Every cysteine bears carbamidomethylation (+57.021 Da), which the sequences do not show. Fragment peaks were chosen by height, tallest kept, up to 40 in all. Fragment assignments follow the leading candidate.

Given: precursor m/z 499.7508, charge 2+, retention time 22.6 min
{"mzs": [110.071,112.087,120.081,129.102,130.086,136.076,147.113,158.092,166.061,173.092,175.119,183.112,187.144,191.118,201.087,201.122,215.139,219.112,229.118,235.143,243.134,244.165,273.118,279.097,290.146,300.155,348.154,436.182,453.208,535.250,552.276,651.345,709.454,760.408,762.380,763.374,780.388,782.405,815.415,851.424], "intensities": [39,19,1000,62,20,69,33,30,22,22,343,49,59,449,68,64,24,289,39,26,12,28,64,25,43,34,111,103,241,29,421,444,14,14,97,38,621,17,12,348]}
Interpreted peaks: 112.087 = R-17 immonium | 120.081 = F immonium | 136.076 = Y immonium | 158.092 = y1-17 | 173.092 = int AE-28 | 175.119 = y1 | 191.118 = a2 | 201.087 = int AE | 201.122 = int EV-28 | 219.112 = b2 | 229.118 = int EV | 273.118 = y2-17 | 279.097 = int YD | 290.146 = y2 | 300.155 = int AEV | 348.154 = b3 | 436.182 = y3-17 | 453.208 = y3 | 535.250 = y4-17 | 552.276 = y4 | 651.345 = y5 | 762.380 = y6-18 | 780.388 = y6 | 851.424 = y7
Proposed peptide: FAEVVYDR - high, 99%
Mods: none; Chemical formula: C46H67N11O14; Theoretical neutral mass: 997.4869 Da; Precursor error: +0.2 ppm; Share of listed intensity explained: 91%; Species: Apis mellifera; Measured neutral mass: 997.487 Da; Stretches of unproven order: none

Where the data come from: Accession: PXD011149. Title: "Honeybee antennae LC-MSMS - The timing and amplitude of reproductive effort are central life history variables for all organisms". Derived from Apis mellifera. The study asks why honey bees selected for royal jelly production raise far more queens, focusing on sensory differences in nurse bees. Antennal proteomes of nurse bees from unselected Italian bees and royal jelly bees (3 colonies each) were compared by label-free quantification. The digestion used trypsin. The data come from Q Exactive.